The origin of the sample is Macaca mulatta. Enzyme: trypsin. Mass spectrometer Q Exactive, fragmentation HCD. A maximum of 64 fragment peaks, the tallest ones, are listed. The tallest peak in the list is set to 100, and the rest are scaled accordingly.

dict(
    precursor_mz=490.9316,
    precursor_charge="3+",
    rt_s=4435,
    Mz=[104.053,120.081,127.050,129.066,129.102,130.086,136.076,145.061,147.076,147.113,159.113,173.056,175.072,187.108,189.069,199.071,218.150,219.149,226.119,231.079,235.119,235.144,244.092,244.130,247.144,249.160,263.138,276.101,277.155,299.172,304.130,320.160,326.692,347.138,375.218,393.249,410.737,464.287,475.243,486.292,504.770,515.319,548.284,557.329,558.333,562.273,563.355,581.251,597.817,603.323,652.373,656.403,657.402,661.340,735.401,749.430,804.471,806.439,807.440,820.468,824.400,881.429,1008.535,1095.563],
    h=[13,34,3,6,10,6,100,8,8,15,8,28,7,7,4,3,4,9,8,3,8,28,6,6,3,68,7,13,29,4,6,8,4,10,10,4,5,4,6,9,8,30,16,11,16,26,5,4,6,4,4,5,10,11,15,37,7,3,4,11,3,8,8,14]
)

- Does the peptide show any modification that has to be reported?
  No, nothing to report.

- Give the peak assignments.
  147.11 = y(1) +K; 218.15 = y(2) +A; 515.32 = y(5) +PSL; 652.37 = y(6) +H; 326.69 = y(6)++; 749.43 = y(7) +P; 375.22 = y(7)++; 820.47 = y(8) +A; 410.74 = y(8)++; 1008.54 = y(10) +GM; 504.77 = y(10)++; 1095.56 = y(11) +S; 548.28 = y(11)++; 597.82 = y(12)++ +V; 277.16 = b(2) +IY; 129.10 = y(1)-H2O; 130.09 = y(1)-NH3; 249.16 = a(2); 127.05 = SG-H2O internal; 145.06 = SG internal; 159.11 = VS-CO internal; 187.11 = VS internal; 189.07 = GM internal; 226.12 = VSG-H2O internal; 235.12 = PH internal; 235.14 = YV-CO internal; 244.13 = VSG internal; 263.14 = YV internal; 276.10 = SGM internal; 347.14 = SGMA internal; 603.32 = PHPSLA internal; 104.05 = immonium M; 136.08 = immonium Y

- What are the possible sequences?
  IYVSGMAPHPSLAK (99%)

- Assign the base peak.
  The ion immonium Y gives the peak at m/z 136.076; it corresponds to the immonium ion of tyrosine.

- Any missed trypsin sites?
  No missed cleavages.

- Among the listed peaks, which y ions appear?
  y1, y2, y5, y6, y7, y8, y10, y11 and y12.

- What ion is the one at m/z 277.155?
  The peak at m/z 277.155 belongs to b(2), i.e. the first 2 residues (IY), charge 1+.